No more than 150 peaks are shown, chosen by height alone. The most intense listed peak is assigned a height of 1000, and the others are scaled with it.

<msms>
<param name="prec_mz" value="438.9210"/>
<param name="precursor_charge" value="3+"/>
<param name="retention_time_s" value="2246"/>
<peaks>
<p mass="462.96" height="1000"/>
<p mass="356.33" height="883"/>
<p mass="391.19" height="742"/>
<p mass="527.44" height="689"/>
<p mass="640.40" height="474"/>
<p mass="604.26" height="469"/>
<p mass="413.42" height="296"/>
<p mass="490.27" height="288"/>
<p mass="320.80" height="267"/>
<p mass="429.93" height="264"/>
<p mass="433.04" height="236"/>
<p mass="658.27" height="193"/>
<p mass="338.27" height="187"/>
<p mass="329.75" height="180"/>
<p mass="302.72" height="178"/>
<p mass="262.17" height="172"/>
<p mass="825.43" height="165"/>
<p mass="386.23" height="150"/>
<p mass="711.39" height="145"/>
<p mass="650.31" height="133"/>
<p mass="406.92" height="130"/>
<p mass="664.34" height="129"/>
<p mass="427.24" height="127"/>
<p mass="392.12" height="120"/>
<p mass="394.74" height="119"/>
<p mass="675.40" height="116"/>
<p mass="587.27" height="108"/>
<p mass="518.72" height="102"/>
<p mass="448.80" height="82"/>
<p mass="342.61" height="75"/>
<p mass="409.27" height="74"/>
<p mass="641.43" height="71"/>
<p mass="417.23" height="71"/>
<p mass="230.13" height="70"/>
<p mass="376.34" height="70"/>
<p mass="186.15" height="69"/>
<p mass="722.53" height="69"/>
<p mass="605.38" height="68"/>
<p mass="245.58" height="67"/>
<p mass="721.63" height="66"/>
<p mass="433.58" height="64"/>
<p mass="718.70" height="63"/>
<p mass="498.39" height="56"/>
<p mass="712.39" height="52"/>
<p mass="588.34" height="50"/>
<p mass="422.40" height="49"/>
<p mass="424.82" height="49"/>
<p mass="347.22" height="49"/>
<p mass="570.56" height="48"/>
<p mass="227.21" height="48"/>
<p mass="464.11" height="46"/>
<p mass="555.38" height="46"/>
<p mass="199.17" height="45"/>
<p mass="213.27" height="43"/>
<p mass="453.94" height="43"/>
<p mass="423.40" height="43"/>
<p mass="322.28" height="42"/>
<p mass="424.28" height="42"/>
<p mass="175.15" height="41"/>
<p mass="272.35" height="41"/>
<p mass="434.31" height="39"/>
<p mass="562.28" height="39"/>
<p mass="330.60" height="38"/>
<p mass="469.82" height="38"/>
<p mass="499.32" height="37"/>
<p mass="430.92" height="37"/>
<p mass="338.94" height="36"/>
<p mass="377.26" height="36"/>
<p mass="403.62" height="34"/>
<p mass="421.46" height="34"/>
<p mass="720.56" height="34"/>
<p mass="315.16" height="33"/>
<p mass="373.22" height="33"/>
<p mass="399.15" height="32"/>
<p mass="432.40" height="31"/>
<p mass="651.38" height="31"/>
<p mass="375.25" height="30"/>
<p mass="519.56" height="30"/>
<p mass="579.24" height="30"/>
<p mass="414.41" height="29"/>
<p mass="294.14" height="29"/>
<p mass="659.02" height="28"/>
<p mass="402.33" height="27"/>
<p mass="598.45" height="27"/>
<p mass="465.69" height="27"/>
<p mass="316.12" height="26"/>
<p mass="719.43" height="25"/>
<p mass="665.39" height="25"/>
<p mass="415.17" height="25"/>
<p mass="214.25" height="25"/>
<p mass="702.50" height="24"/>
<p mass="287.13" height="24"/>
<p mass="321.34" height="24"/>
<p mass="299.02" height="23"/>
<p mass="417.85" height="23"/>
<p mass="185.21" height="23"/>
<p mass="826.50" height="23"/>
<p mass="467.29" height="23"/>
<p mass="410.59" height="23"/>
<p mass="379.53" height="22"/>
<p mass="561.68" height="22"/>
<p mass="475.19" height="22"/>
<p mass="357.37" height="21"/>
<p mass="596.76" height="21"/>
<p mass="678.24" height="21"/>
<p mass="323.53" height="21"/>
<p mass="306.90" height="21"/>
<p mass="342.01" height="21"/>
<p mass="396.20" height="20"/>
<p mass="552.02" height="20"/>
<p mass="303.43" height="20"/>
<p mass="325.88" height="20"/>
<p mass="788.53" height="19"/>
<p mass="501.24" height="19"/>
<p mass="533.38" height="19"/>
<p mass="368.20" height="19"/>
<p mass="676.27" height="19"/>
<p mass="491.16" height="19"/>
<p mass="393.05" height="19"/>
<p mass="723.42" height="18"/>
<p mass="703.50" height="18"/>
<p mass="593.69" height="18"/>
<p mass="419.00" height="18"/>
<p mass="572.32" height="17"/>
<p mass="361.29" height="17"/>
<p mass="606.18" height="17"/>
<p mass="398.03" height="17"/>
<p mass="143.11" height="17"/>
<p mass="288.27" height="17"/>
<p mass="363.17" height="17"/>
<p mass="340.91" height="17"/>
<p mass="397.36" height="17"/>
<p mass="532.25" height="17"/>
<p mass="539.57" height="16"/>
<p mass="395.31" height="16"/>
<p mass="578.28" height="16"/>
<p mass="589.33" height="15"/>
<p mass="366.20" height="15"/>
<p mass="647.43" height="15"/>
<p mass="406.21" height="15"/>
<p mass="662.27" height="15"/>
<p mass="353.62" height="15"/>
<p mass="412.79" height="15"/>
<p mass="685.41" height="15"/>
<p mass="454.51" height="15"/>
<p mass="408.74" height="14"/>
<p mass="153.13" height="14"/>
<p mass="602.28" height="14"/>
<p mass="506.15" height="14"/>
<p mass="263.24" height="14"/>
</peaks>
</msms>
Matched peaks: y1 at 175.15, y2 at 262.17, y3 at 391.19, y4 at 490.27, y5 at 604.26, y5^2 at 302.72, y6 at 675.40, y6^2 at 338.27, y7^2 at 394.74, b6 at 640.40, b6^2 at 320.80, b7 at 711.39, b7^2 at 356.33, b8 at 825.43, b8^2 at 413.42, b9^2 at 462.96, b10^2 at 527.44, y5-NH3 at 587.27, y6-NH3 at 658.27, precursor-H2O^3 at 433.04, y3 13C at 392.12, y4 13C at 491.16, y5-NH3 13C at 588.34, y5 13C at 605.38, b6 13C at 641.43, y6 13C at 676.27, b7 13C at 712.39, b8 13C at 826.50
Proposed peptide: RLSGLLANVESR
ID confidence: confident
Chemical formula: C55H99N19O18
Mass error: -0.3 ppm
Intensity explained: 60%
Bond coverage: 7 of 11

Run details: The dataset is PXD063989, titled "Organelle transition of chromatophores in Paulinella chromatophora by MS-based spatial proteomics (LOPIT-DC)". This one is from Paulinella chromatophora. Spatial proteomics (LOPIT-DC) of the amoeba Paulinella chromatophora to map protein localisation, including the recently acquired photosynthetic chromatophore organelle. Four independent cultures were lysed and fractionated by differential ultracentrifugation into 10 fractions plus whole cell lysate, which were TMT-labelled and pooled per replicate. Bead-beating lysis, differential centrifugation into 10 fractions plus lysate; protein aggregation capture with trypsin digestion; TMT 11-plex labelling and pooling; 8 peptide fractions by BioSPE PepFrac tips; Orbitrap Fusion Lumos. Sample details: material: cells; channels: 10 differential centrifugation fractions plus whole cell lysate. Proteolysis was carried out with trypsin. The instrument in this experiment was Orbitrap Fusion Lumos; ions were fragmented by CID. Fragments were measured at unit resolution, so match them within 0.5 m/z.